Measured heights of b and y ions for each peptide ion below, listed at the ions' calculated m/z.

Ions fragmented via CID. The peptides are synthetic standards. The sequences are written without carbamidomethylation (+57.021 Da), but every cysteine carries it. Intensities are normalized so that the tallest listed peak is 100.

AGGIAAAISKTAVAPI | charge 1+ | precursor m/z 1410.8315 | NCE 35
399.260  1 y4;
441.246  2 b6;
512.283  5 b7;
625.367  11 b8;
699.440  1 y7;
712.399  4 b9;
786.472  2 y8;
840.494  4 b10;
899.556  1 y9;
941.541  8 b11;
1012.579  12 b12;
1111.647  52 b13;
1112.667  6 y12;
1182.684  100 b14;
1225.751  1 y13;
1279.737  3 b15;
1282.773  1 y14

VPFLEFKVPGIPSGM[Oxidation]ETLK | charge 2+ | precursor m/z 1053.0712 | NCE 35
344.197  1 b3;
361.245  1 y3;
457.281  1 b4;
490.287  1 y4;
496.260  1 y9(2+);
524.771  1 y10(2+);
529.308  1 b9(2+);
573.297  1 y11(2+);
586.324  6 b5;
614.360  1 b11(2+);
637.323  1 y5;
694.344  1 y6;
706.403  2 b13(2+);
733.392  10 b6;
760.413  2 y14(2+);
781.376  1 y7;
808.431  1 b15(2+);
824.934  1 y15(2+);
861.487  25 b7;
878.429  36 y8;
881.476  4 y16(2+);
923.476  2 b17(2+);
955.011  3 y17(2+);
960.555  65 b8;
980.018  4 b18(2+);
991.513  4 y9;
1003.537  4 y18(2+);
1057.608  1 b9;
1114.630  2 b10;
1145.587  100 y11;
1227.714  30 b11;
1244.656  21 y12;
1324.766  1 b12;
1372.750  7 y13;
1411.798  1 b13;
1468.820  1 b14;
1519.819  6 y14;
1615.855  1 b15;
1648.861  2 y15;
1744.898  1 b16;
1761.946  1 y16;
1845.946  1 b17;
1909.014  1 y17;
1959.030  1 b18

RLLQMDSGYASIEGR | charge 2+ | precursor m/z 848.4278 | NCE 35
270.192  1 b2;
361.183  1 y3;
383.277  2 b3;
398.203  1 y7(2+);
422.721  1 b7(2+);
451.232  1 b8(2+);
470.230  2 y9(2+);
474.267  2 y4;
511.335  3 b4;
527.744  1 y10(2+);
532.763  1 b9(2+);
561.299  3 y5;
568.282  1 b10(2+);
593.264  1 y11(2+);
611.798  1 b11(2+);
632.336  4 y6;
642.376  3 b5;
657.293  1 y12(2+);
668.340  2 b12(2+);
713.835  1 y13(2+);
732.861  1 b13(2+);
757.403  95 b6;
761.372  2 b14(2+);
770.377  1 y14(2+);
795.400  3 y7;
844.435  1 b7;
852.421  2 y8;
901.456  4 b8;
939.453  100 y9;
1054.480  7 y10;
1064.519  7 b9;
1135.556  9 b10;
1185.521  5 y11;
1222.589  6 b11;
1313.579  2 y12;
1335.673  8 b12;
1426.663  4 y13;
1464.715  29 b13;
1521.737  6 b14;
1539.747  8 y14